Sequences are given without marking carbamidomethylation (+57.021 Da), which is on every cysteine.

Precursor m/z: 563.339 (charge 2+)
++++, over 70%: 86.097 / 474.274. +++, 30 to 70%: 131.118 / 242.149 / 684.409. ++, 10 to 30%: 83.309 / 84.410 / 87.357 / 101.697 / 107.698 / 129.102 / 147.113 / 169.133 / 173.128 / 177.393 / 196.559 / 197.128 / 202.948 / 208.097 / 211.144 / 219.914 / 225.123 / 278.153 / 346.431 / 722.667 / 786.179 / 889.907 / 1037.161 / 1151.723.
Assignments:
147.113 → y1 +K
278.153 → y2 +M
474.274 → y4 +PV
684.409 → y6 +PL
242.149 → b2 +LQ
129.102 → y1-H2O
225.123 → b2-NH3
169.133 → int VP-CO
197.128 → int VP
211.144 → int PL
86.097 → imm L/I
Leading candidate: LQTVPLPVMK
Estimated probability: 0.99
Other candidates: none found
PTMs: none | Monoisotopic mass: 1124.6628 Da | Intensity explained: 60% | Cleavages seen: 5 of 9 | From protein: Regucalcin (RGN, A0A671YSJ5) | Neutral mass: 1124.663 Da

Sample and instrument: The sample is from Sparus aurata. Experimental condition: material: liver; trial: overcrowding; time: 54 days. Protease: trypsin. Acquisition instrument: Q Exactive.